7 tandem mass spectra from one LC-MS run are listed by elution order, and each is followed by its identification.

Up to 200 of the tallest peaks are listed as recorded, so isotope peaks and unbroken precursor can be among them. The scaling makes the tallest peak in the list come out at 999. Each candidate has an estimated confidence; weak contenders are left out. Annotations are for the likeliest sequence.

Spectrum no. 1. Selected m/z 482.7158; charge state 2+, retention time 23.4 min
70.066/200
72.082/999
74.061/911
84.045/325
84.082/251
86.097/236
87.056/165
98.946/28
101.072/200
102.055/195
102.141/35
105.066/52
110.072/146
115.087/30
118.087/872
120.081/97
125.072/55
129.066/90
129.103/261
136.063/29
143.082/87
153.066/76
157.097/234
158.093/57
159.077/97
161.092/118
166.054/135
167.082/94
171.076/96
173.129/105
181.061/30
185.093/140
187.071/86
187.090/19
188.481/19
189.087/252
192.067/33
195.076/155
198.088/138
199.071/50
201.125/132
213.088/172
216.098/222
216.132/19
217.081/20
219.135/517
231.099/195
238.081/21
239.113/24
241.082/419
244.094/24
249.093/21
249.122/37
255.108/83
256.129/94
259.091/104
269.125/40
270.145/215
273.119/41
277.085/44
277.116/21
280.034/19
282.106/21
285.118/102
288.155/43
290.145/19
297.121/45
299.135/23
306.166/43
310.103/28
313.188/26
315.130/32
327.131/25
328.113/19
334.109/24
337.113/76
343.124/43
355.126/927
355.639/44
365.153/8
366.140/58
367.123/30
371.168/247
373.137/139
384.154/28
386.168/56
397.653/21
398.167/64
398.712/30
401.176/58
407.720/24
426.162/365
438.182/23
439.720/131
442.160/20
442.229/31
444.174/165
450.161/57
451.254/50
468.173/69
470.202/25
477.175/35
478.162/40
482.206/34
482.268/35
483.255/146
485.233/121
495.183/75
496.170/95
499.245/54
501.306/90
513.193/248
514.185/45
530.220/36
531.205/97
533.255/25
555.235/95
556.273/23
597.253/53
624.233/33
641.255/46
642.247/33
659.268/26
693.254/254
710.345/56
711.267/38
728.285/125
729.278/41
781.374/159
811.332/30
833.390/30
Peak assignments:
m/z 72.08: Imm-V
m/z 355.13: b3-H2O
m/z 74.06: Imm-T
m/z 118.09: y1
m/z 219.14: y2
m/z 241.08: b2-H2O
m/z 426.16: b4-H2O
m/z 84.05: Imm-E-H2O
m/z 189.09: internal ST
m/z 513.19: b5-H2O
m/z 216.10: internal SQ
m/z 101.07: Imm-Q
m/z 102.06: a1
m/z 231.10: a2
m/z 87.06: Imm-N
m/z 444.17: b4
m/z 373.14: b3
m/z 198.09: internal SQ-H2O
m/z 201.13: y2-H2O
m/z 728.29: b7-H2O
m/z 161.09: internal ST-CO
m/z 259.09: b2
m/z 159.08: internal AS
m/z 531.21: b5
m/z 171.08: internal ST-H2O
m/z 255.11: internal NAS-H2O
m/z 641.26: b6-H2O
m/z 297.12: internal ENA-H2O
m/z 288.16: y3-H2O
m/z 306.17: y3
m/z 729.28: b7-NH3
m/z 273.12: internal NAS
m/z 315.13: internal ENA
m/z 659.27: b6
m/z 244.09: internal EN
Potential peptides:
1) EENASQSTV (0.99)
Probable second peptide in the scan: SPAIKDSTM[Oxidation], charge 2, m/z 483.24; its peaks: y1 166.05, b2 185.09, b3 256.13, y5 597.25, y6 710.35, y7 781.37

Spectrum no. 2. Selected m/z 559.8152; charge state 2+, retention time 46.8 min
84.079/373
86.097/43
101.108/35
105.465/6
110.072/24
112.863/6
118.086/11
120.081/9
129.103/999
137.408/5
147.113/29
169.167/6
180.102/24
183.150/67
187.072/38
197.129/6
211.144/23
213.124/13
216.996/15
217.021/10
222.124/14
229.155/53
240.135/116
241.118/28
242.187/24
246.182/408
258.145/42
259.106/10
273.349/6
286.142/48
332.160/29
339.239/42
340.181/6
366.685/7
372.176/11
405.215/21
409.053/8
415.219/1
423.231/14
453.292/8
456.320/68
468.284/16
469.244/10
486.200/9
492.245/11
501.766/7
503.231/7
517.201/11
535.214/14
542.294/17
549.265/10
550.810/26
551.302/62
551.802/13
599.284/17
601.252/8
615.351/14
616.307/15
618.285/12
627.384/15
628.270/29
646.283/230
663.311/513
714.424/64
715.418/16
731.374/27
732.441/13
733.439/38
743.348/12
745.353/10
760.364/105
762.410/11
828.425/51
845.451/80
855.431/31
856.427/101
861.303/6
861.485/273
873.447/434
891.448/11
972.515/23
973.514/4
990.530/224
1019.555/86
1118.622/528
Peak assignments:
m/z 1118.62: parent
m/z 663.31: b6
m/z 873.45: b8
m/z 246.18: y2
m/z 861.49: y8
m/z 646.28: b6-NH3
m/z 990.53: y9
m/z 240.14: b2-H2O
m/z 760.36: b7
m/z 856.43: b8-NH3
m/z 845.45: a8
m/z 456.32: y4
m/z 183.15: internal PI-CO
m/z 551.30: parent-NH3(2+)
m/z 229.16: y2-NH3
m/z 86.10: Imm-L/I
m/z 339.24: internal PIK
m/z 258.15: b2
m/z 101.11: a1
m/z 855.43: b8-H2O
m/z 332.16: b6(2+)
m/z 241.12: b2-NH3
m/z 550.81: parent-H2O(2+)
m/z 242.19: internal IK
m/z 211.14: internal PI
m/z 972.52: y9-H2O
m/z 405.22: b3
m/z 627.38: y6
m/z 551.80: parent-NH3(2+)+i
m/z 492.25: b4
m/z 372.18: b7-NH3(2+)
m/z 118.09: y1
m/z 549.27: b5
m/z 259.11: internal SGN
m/z 120.08: Imm-F
m/z 973.51: y9-H2O+i
Potential peptides:
1) KEFSGNPIKV (0.99)

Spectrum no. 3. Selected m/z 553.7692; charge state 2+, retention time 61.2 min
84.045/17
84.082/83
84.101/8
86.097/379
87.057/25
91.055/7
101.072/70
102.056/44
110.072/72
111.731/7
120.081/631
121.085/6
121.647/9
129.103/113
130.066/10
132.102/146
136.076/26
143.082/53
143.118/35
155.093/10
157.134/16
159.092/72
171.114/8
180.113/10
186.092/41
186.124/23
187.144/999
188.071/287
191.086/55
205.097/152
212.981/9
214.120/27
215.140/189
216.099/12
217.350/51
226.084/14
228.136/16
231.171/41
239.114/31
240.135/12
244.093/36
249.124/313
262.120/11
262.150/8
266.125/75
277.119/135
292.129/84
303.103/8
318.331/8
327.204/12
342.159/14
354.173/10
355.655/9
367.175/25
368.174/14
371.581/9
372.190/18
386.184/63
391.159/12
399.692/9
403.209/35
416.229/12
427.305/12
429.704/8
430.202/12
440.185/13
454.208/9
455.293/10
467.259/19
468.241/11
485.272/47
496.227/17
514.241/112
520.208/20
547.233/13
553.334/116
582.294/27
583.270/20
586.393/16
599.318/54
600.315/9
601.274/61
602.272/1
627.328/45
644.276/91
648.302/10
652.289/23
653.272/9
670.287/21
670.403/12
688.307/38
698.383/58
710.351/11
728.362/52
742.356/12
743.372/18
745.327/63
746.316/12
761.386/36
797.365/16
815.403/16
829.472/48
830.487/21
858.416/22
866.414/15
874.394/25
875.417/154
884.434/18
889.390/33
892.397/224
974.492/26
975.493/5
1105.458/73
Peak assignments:
m/z 187.14: a2
m/z 120.08: Imm-F
m/z 86.10: Imm-L/I
m/z 249.12: internal FT
m/z 892.40: y7
m/z 215.14: b2
m/z 205.10: y1
m/z 514.24: internal FTHQ
m/z 644.28: y5
m/z 292.13: y2
m/z 266.13: internal HQ
m/z 159.09: Imm-W
m/z 110.07: Imm-H
m/z 101.07: Imm-Q
m/z 386.18: internal FTH
m/z 745.33: y6
m/z 728.36: b6
m/z 239.11: internal TH
m/z 874.39: y7-H2O
m/z 367.18: internal THQ
m/z 884.43: b8-H2O
m/z 84.05: Imm-Q-NH3
m/z 815.40: b7
m/z 368.17: internal FTH-H2O
m/z 216.10: internal QS
m/z 454.21: internal THQS
m/z 399.69: b7-NH3(2+)
m/z 121.09: Imm-F+i
Potential peptides:
1) TLFTHQSSW (0.99)
Probable second peptide in the scan: FENEKINVI, charge 2, m/z 553.30; its peaks: y1 132.10, y2 231.17, b2 277.12, b3 391.16, b4 520.21, y5 586.39, b5 648.30, b6 761.39, b8 974.49

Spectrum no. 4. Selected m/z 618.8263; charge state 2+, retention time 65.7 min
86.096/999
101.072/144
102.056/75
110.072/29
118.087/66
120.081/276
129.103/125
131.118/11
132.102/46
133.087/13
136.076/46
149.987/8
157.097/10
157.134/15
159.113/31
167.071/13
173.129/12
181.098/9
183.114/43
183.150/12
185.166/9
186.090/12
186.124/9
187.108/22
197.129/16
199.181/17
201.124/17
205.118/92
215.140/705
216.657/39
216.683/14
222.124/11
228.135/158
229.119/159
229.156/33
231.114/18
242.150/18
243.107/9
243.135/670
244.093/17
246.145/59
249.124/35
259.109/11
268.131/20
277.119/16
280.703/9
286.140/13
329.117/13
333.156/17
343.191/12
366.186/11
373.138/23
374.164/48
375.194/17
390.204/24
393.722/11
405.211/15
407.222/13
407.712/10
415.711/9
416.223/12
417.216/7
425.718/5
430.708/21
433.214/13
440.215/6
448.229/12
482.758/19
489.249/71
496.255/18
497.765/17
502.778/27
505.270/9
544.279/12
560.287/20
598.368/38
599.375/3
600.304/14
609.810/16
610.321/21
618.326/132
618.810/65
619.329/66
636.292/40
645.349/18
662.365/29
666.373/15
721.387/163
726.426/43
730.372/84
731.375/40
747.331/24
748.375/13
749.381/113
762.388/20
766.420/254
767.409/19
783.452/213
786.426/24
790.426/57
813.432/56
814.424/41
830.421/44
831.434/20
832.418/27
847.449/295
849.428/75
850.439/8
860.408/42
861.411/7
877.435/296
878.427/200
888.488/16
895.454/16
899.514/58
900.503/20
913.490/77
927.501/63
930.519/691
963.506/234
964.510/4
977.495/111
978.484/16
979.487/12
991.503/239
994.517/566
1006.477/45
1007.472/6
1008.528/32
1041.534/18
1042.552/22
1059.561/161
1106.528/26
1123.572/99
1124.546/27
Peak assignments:
m/z 86.10: Imm-L/I
m/z 215.14: a2
m/z 930.52: y8-CH4SO
m/z 243.14: b2
m/z 994.52: y8
m/z 847.45: y7
m/z 120.08: Imm-F
m/z 991.50: b8
m/z 963.51: a8
m/z 783.45: y7-CH4SO
m/z 878.43: b7
m/z 1059.56: y9-CH4SO
m/z 229.12: y2-NH3
m/z 228.14: y2-H2O
m/z 101.07: Imm-Q
m/z 977.50: y8-NH3
m/z 102.06: Imm-E
m/z 489.25: y8-NH3(2+)
m/z 118.09: y1
m/z 246.15: y2
m/z 790.43: y6
m/z 830.42: y7-NH3
m/z 726.43: y6-CH4SO
m/z 860.41: b7-H2O
m/z 814.42: b7-CH4SO
m/z 598.37: y5-CH4SO
m/z 249.12: internal EF-CO
m/z 662.37: y5
m/z 1106.53: y9-NH3
m/z 390.20: b3
m/z 430.71: b7-H2O(2+)
m/z 560.29: b9(2+)
m/z 242.15: internal LQ
m/z 496.26: b8(2+)
m/z 497.77: y8(2+)
m/z 333.16: internal FGQ
m/z 277.12: internal EF
m/z 186.09: internal GQ
m/z 259.11: internal EF-H2O
m/z 415.71: y7-NH3(2+)
m/z 861.41: b7-H2O+i
m/z 964.51: a8+i
m/z 599.38: y5-CH4SO+i
Potential peptides:
1) IEFGQRM[Oxidation]LQV (0.99)

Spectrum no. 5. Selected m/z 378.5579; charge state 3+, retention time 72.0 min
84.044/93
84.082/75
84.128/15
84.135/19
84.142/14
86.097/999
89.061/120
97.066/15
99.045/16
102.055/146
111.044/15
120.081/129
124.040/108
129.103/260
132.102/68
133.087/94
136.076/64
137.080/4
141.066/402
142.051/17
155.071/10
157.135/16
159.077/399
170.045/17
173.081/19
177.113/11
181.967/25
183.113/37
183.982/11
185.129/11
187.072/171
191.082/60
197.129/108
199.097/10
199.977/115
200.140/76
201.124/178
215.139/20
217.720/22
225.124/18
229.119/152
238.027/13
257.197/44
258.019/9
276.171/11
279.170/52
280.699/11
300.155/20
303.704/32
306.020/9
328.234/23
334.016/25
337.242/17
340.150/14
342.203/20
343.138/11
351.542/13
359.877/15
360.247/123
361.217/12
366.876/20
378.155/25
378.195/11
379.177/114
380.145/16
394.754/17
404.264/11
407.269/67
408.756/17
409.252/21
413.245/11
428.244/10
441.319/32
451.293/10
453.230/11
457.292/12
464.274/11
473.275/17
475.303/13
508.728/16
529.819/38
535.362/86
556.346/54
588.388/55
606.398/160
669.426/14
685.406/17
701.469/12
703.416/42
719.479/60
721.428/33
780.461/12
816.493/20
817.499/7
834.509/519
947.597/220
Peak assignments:
m/z 86.10: Imm-L/I
m/z 834.51: y7
m/z 159.08: a2
m/z 947.60: y8
m/z 201.12: internal ID-CO
m/z 187.07: b2
m/z 229.12: internal ID
m/z 102.06: Imm-E
m/z 120.08: Imm-F
m/z 360.25: y6(2+)
m/z 84.04: Imm-E-H2O
m/z 200.14: internal KA
m/z 84.08: Imm-K-NH3
m/z 132.10: y1
m/z 407.27: y3
m/z 719.48: y6
m/z 279.17: y2
m/z 529.82: y9-H2O(2+)
m/z 441.32: internal KAIK
m/z 409.25: y7-NH3(2+)
m/z 816.49: y7-H2O
m/z 300.16: b3
m/z 408.76: y7-H2O(2+)
m/z 157.14: internal AI-CO
m/z 276.17: internal KF
m/z 185.13: internal AI
m/z 428.24: b8(2+)
m/z 817.50: y7-H2O+i
Potential peptides:
1) GEIDKAIKFL (0.99)

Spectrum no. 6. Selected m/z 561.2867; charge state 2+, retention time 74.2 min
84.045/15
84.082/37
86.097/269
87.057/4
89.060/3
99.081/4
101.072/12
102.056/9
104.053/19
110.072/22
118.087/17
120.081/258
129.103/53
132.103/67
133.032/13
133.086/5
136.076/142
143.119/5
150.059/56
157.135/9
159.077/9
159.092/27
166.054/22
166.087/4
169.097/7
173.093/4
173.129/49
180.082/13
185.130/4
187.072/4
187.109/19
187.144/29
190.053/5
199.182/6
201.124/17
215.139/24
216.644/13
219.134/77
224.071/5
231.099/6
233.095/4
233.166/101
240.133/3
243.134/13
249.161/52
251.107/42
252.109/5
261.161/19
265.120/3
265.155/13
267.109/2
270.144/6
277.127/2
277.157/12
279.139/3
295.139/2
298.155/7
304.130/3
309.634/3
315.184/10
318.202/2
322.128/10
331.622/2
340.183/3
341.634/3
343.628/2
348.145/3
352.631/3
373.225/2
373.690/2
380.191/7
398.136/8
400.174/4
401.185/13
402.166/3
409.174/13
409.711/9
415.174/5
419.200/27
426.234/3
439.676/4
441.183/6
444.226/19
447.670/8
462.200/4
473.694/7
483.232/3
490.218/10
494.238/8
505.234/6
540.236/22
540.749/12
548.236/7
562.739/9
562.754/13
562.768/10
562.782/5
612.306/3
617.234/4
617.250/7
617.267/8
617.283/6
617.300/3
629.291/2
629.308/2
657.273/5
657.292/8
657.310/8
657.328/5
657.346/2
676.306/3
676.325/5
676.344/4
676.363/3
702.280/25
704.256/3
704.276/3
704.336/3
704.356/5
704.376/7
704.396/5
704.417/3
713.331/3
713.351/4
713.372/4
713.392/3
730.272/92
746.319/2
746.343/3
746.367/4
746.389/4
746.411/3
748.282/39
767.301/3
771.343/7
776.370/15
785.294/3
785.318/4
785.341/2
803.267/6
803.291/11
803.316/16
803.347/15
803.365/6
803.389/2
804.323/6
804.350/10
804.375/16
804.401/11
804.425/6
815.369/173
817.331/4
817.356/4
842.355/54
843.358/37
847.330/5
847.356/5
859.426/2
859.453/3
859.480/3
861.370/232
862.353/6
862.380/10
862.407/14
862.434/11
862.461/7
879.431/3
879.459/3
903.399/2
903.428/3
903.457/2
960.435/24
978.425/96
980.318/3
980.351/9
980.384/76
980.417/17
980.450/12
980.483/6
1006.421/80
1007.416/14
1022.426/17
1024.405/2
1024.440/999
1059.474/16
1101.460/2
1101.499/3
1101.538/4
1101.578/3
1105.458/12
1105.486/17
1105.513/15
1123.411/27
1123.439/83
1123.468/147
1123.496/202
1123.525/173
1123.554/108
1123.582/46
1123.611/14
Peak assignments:
m/z 86.10: Imm-L/I
m/z 120.08: Imm-F
m/z 136.08: Imm-Y
m/z 219.13: y2
m/z 132.10: y1
m/z 215.14: a2
m/z 110.07: Imm-H
m/z 201.12: y2-H2O
m/z 804.38: b6
m/z 776.37: a6
m/z 84.05: Imm-E-H2O
m/z 862.41: y7-NH3
m/z 243.13: b2
m/z 102.06: Imm-E
m/z 494.24: b4
m/z 657.29: b5
m/z 380.19: b3
m/z 415.17: internal HNY
m/z 87.06: Imm-N
m/z 903.43: b7
m/z 879.43: y7
m/z 629.31: a5
m/z 318.20: y3
Potential peptides:
1) LEHNYFVSI (0.90)

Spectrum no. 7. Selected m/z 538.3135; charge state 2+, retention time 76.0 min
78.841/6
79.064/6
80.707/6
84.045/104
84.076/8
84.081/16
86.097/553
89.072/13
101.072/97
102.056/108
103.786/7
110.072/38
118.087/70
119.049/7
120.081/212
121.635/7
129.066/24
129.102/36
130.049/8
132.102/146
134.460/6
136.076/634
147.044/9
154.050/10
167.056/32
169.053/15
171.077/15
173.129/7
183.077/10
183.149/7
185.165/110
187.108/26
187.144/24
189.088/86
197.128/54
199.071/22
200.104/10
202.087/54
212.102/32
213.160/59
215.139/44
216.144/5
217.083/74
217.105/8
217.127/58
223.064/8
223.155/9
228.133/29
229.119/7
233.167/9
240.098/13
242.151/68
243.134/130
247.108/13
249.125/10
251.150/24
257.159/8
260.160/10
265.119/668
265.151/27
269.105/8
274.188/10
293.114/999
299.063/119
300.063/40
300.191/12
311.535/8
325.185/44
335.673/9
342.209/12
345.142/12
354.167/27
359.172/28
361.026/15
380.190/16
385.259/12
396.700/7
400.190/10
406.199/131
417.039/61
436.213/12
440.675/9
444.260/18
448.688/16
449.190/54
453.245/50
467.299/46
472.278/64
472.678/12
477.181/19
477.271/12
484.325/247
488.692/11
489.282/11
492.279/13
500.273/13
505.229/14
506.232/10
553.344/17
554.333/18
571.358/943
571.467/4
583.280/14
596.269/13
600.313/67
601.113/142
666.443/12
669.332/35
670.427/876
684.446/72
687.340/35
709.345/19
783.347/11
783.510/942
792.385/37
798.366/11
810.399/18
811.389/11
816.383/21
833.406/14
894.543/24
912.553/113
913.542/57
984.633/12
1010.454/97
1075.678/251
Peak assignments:
m/z 293.11: b2
m/z 571.36: y5
m/z 783.51: y7
m/z 670.43: y6
m/z 265.12: a2
m/z 136.08: Imm-Y
m/z 86.10: Imm-L/I
m/z 484.33: y4
m/z 406.20: b3
m/z 243.13: internal EI
m/z 912.55: y8
m/z 185.17: internal IV-CO
m/z 102.06: Imm-E
m/z 84.05: Imm-E-H2O
m/z 118.09: y1
m/z 213.16: internal IV
m/z 467.30: y4-NH3
m/z 215.14: internal EI-CO
m/z 187.11: internal VS
m/z 894.54: y8-H2O
m/z 554.33: y5-NH3
m/z 553.34: y5-H2O
m/z 300.19: internal IVS
m/z 274.19: y2
m/z 257.16: y2-NH3
m/z 216.14: internal EI-CO+i
Potential peptides:
1) YEIVSPIRV (0.99)

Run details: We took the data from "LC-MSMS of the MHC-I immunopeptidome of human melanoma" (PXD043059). Species of origin: Homo sapiens. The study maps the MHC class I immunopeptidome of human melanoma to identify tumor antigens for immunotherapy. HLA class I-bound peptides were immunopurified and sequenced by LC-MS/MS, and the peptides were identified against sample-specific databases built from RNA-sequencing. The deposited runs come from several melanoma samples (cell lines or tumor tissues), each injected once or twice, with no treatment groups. Sample details: extract: MHC class I immunoprecipitated peptides. The samples were not digested with a protease. What were the spectra measured on? orbitrap.